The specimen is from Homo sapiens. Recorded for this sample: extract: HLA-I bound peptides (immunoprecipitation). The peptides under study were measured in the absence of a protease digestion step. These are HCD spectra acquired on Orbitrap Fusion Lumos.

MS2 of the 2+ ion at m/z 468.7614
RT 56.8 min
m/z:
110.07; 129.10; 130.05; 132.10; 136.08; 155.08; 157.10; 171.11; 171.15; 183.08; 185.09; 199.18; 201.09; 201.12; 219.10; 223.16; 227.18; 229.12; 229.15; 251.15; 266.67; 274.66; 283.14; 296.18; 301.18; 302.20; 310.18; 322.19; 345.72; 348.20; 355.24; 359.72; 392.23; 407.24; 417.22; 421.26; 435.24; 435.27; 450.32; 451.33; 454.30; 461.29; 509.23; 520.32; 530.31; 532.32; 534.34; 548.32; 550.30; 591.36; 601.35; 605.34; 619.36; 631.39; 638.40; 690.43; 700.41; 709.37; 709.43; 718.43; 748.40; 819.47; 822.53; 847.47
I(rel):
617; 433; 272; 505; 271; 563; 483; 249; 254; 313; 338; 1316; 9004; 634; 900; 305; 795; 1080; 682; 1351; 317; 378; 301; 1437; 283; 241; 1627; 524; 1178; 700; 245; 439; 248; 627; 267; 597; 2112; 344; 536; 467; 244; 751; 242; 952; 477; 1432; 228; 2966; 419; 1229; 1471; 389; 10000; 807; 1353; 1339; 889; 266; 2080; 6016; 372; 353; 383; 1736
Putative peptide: SPLHLAVEA, probability 0.99
PTMs: none
Elemental formula: C42H69N11O13
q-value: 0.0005
Source protein: NF-kappa-B inhibitor beta (NFKBIB, Q15653)
Taxon: Homo sapiens
Fragment matches:
immonium H	110.07
a2	157.10
internal-AV	171.11
b2	185.09
y2-18	201.09
internal-VE-28	201.12
y2	219.10
internal-LH-28	223.16
internal-VE	229.12
internal-LH	251.15
b5^2+	274.66
b6-18^2+	301.18
b6^2+	310.18
internal-HLA	322.19
internal-PLH	348.20
b7^2+	359.72
a4	407.24
b4-18	417.22
internal-HLAV	421.26
b4	435.24
internal-LHLA	435.27
internal-PLHL	461.29
a5	520.32
b5-18	530.31
internal-PLHLA	532.32
b5	548.32
a6	591.36
b6-18	601.35
b6	619.36
internal-PLHLAV	631.39
a7	690.43
b7-18	700.41
b7	718.43
a8	819.47
b8	847.47